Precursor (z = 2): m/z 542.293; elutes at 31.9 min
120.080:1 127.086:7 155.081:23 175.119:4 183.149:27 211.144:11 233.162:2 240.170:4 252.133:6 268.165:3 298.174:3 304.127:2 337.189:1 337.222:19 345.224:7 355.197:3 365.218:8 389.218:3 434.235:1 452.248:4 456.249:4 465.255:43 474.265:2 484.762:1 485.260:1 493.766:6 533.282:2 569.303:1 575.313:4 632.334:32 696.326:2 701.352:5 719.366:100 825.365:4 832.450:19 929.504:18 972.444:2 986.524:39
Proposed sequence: PGPISGTEGLR, 99%
Modified residues: none
Molecular formula: C46H78N14O16
Backbone bonds with an ion: 9 of 10
Fragment matches: 175.12 [y1], 345.22 [y3], 474.27 [y4], 575.31 [y5], 632.33 [y6], 719.37 [y7], 832.45 [y8], 929.50 [y9], 465.26 [y9++], 986.52 [y10], 493.77 [y10++], 155.08 [b2], 252.13 [b3], 365.22 [b4], 452.25 [b5], 701.35 [y7-H2O], 484.76 [y10-H2O++], 434.24 [b5-H2O], 127.09 [a2], 337.22 [a4], 533.28 [precursor-H2O++], 183.15 [int. PI-CO], 211.14 [int. PI], 268.17 [int. GPI], 298.17 [int. PIS], 355.20 [int. GPIS], 485.26 [y10-H2O++ M+1]

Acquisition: Source organism: Homo sapiens. The technique used to fragment the peptides was HCD.